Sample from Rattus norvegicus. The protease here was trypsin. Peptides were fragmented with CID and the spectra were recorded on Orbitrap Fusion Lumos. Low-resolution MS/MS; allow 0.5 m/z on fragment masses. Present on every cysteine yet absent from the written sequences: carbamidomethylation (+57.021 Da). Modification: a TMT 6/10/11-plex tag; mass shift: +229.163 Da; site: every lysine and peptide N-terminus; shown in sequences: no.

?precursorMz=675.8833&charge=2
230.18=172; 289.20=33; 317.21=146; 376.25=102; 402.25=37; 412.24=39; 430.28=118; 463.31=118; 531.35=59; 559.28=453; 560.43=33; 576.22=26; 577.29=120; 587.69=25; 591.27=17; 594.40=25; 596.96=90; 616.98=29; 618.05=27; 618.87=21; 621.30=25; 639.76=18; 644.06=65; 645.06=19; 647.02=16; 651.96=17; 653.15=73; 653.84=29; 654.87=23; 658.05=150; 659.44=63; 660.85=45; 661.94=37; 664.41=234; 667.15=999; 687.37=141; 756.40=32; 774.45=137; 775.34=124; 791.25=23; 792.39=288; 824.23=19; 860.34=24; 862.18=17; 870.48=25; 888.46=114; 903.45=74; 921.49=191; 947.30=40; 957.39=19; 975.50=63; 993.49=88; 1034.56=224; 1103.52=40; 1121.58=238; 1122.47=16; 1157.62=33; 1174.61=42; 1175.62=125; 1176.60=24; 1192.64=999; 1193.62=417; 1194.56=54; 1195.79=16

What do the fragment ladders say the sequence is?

Converting the precursor at m/z 675.8833 (2+) to neutral mass gives 1349.752 Da.

y-ion ladder, read starting at the C-terminus, from H2O plus a proton (19.018):
y1 376.25: +357.23 = K(+229.16)
y2 463.31: +87.06 = S
y3 577.29: +113.98 = N
y4 664.41: +87.12 = S
y5 792.39: +127.98 = Q
y6 921.49: +129.10 = E
y7 1034.56: +113.07 = L/I
From the final y ion to the full peptide (MH+): 316.20 = S with the terminal +229.16

Beginning at a proton (1.007), read the b ions from the N-terminus:
b1 317.21: +316.20 = S with the terminal +229.16
b2 430.28: +113.07 = L/I
b3 559.28: +129.00 = E
b4 687.37: +128.09 = Q
b5 774.45: +87.08 = S
b6 888.46: +114.01 = N
b7 975.50: +87.04 = S
From: last b ion; to: whole peptide (MH+ - H2O); difference: 357.25 = K(+229.16)

SLEQSNSK is the matched peptide, and its calculated mass is 1349.756 Da. The ladders do not distinguish L from I.

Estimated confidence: 0.99
What each peak is: 289.20 is a1 | 317.21 is b1 | 376.25 is y1 | 402.25 is a2 | 412.24 is b2-H2O | 430.28 is b2 | 463.31 is y2 | 531.35 is a3 | 559.28 is b3 | 560.43 is b3 iso1 | 577.29 is y3 | 659.44 is a4 | 664.41 is y4 | 667.15 is prec-H2O(2+) | 687.37 is b4 | 756.40 is b5-H2O | 774.45 is b5 | 792.39 is y5 | 870.48 is b6-H2O | 888.46 is b6 | 903.45 is y6-H2O | 921.49 is y6 | 975.50 is b7 | 1034.56 is y7